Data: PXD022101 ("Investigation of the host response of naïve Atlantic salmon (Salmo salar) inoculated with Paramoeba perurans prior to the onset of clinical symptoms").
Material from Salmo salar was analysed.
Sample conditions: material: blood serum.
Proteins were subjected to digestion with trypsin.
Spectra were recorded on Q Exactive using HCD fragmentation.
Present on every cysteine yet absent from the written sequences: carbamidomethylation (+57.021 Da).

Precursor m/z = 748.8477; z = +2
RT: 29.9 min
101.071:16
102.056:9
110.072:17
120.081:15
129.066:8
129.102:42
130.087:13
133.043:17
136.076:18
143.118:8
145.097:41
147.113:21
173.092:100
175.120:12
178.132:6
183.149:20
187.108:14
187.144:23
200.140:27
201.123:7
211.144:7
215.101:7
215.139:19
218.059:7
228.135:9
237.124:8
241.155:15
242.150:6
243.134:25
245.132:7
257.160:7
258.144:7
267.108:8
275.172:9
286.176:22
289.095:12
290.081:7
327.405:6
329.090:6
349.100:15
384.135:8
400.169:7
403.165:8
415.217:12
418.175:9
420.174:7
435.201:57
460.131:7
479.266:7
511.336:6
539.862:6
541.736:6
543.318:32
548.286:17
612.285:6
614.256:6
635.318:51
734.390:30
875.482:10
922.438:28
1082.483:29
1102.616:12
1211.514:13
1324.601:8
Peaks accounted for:
147.11: y_1+ +K
275.17: y_2+ +Q
435.20: y_3+ +C
548.29: y_4+ +I
635.32: y_5+ +S
734.39: y_6+ +V
922.44: y_8+ +GM
1082.48: y_9+ +C
541.74: y_9++
1211.51: y_10+ +E
1324.60: y_11+ +L
173.09: b_2+ +TA
286.18: b_3+ +L
415.22: b_4+ +E
129.10: y_1-H2O+
130.09: y_1-NH3+
257.16: y_2-H2O+
258.14: y_2-NH3+
418.18: y_3-NH3+
614.26: b_6-H2O+
145.10: a_2+
187.11: int VS
201.12: int SI
215.14: int LE-CO
218.06: int CG
243.13: int LE
289.10: int CQ
290.08: int EC
349.10: int CGM
403.17: int LEC
101.07: imm. Q
102.06: imm. E
133.04: imm. C(cam)
First choice: TALECGMVSICQK 99%
Precursor mass error: -1.6 ppm
Explained intensity: 67%
Backbone bonds with an ion: 10 of 12
Protein match: Prosaposin isoform X1 (sftpba, A0A1S3KZ67)
Protein's organism: Salmo salar